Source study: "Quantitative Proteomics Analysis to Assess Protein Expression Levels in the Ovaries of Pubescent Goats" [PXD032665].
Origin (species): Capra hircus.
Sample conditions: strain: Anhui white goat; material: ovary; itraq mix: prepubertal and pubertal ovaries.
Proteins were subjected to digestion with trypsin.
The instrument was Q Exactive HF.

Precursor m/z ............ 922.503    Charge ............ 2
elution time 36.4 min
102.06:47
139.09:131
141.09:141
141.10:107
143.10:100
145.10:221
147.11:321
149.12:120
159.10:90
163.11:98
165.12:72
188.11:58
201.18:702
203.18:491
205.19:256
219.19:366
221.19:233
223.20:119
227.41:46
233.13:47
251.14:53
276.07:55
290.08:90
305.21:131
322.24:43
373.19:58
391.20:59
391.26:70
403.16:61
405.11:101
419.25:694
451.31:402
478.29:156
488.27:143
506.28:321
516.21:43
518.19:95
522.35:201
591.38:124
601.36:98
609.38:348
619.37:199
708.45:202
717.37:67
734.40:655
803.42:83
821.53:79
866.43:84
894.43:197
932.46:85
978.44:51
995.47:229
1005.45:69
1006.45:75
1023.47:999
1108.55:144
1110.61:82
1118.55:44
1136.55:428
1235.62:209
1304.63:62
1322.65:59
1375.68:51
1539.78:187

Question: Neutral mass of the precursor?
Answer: 1842.991 Da. Working: subtract the proton mass 1.00728 from the m/z, then multiply by 2.

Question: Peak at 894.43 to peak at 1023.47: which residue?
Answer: Gap: 129.04 | Match: glutamate (E) | Residue mass: 129.04

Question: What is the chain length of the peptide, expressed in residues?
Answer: Number of residues: 11.

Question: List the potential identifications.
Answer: (itraq8)-NSLDC(cam)EIVSAK(itraq8)
Confidence: 0.99

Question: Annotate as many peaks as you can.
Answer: 102.06 immonium E; 276.07 int DC(cam); 290.08 int C(cam)E; 305.21 intact tag; 391.26 a1; 403.16 int C(cam)EI; 405.11 int DC(cam)E; 419.25 b1; 451.31 y1; 478.29 a2; 488.27 b2-18; 506.28 b2; 518.19 int LDC(cam)E; 522.35 y2; 591.38 a3; 601.36 b3-18; 609.38 y3; 619.37 b3; 708.45 y4; 717.37 b4-17; 734.40 b4; 821.53 y5; 866.43 a5; 894.43 b5; 995.47 a6; 1005.45 b6-18; 1006.45 b6-17; 1023.47 b6; 1108.55 a7; 1110.61 y7; 1118.55 b7-18; 1136.55 b7; 1235.62 b8; 1304.63 b9-18; 1322.65 b9; 1375.68 b10-18

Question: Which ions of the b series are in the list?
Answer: b1, b2, b3, b4, b5, b6, b7, b8 and b9.

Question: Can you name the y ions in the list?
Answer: y1, y2, y3, y4, y5 and y7.

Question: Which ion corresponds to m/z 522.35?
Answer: The signal at m/z 522.35 corresponds to y2, namely the last 2 residues (AK), charge 1+.

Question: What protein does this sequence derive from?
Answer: Adenylyl cyclase-associated protein (CAP1, A0A452FHV8), residues 420 to 430; the same sequence is also encoded elsewhere (other genes: 1).